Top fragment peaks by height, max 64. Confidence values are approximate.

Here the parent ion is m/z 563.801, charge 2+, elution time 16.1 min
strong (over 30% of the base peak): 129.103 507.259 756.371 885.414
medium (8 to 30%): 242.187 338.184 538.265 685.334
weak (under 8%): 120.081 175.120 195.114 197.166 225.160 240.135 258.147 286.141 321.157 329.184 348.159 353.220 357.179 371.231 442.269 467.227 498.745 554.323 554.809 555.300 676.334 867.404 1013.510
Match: IKEAFAEYR
P(correct): 99%
Modifications: none
Backbone bonds with an ion: 8 of 8
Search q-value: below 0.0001
Protein: Phosphonate ABC transporter, periplasmic phosphonate-binding protein, putative (DVU_1937, Q72AQ5)
Residues: 270-278
Species: Nitratidesulfovibrio vulgaris
Precursor neutral mass: 1125.587 Da
Order not fixed by the main ion series: none
Assigned peaks: [(885.414, "y7"), (756.371, "y6"), (507.259, "y8^2"), (685.334, "y5"), (338.184, "y2"), (538.265, "y4"), (242.187, "b2"), (1013.510, "y8"), (371.231, "b3"), (867.404, "y7-18"), (498.745, "y8-17^2"), (175.120, "y1"), (240.135, "int. KE-18"), (467.227, "y3"), (120.081, "immonium F"), (353.220, "b3-18"), (321.157, "y2-17"), (225.160, "b2-17"), (348.159, "int. EAF"), (329.184, "int. KEA"), (442.269, "b4"), (258.147, "int. KE")]

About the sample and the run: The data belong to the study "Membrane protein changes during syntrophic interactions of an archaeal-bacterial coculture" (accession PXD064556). Organisms in this study: Nitratidesulfovibrio vulgaris str. Hildenborough and Methanococcus maripaludis S2. Sample details: material: whole cells; medium: CCMA medium, anaerobic, 37 °C; time: stationary phase. Peptides were produced with trypsin as the protease. For these measurements the instrument was Orbitrap Exploris 480 and fragmentation was done by HCD.